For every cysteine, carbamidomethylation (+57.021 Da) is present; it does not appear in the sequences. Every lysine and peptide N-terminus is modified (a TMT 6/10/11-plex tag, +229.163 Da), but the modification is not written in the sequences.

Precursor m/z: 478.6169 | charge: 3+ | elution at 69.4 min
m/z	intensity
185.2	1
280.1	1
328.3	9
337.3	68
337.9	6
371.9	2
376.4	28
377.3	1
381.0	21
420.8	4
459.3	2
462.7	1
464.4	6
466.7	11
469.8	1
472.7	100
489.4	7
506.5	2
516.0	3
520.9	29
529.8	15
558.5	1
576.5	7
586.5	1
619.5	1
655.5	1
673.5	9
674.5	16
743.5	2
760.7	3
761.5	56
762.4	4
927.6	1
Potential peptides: {"EFPASPSIK": "firm, 99%"}
Theoretical neutral mass: 1432.8332 Da; Intensity explained: 92%; Cleavages seen: 6 of 8; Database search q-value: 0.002; Source protein: Nascent polypeptide-associated complex subunit alpha, muscle-specific form (Naca, P70670); Residues: 1600-1608; Measured neutral mass: 1432.829 Da
Ion assignments:
* 328.3 = y4-H2O 2+
* 337.3 = y4 2+
* 371.9 = y5-H2O 2+
* 376.4 = y1
* 377.3 = y1 M+1
* 381.0 = y5 2+
* 420.8 = b6-H2O 2+
* 464.4 = b7-H2O 2+
* 472.7 = precursor-H2O 3+
* 489.4 = y2
* 506.5 = b2
* 520.9 = b8-H2O 2+
* 529.8 = b8 2+
* 576.5 = y3
* 673.5 = y4
* 674.5 = b4
* 760.7 = y5
* 761.5 = b5
* 762.4 = b5 M+1

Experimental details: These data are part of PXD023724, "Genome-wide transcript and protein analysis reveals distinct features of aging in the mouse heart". Sample species: Mus musculus. Experimental condition: strain: Diversity Outbred; material: heart; mixed in run: 10 mice of ages 6, 12 and 18 months, both sexes. The proteins underwent trypsin digestion. Instrument: Orbitrap Fusion (fragmentation by CID). Fragments were measured at unit resolution, so match them within 0.5 m/z.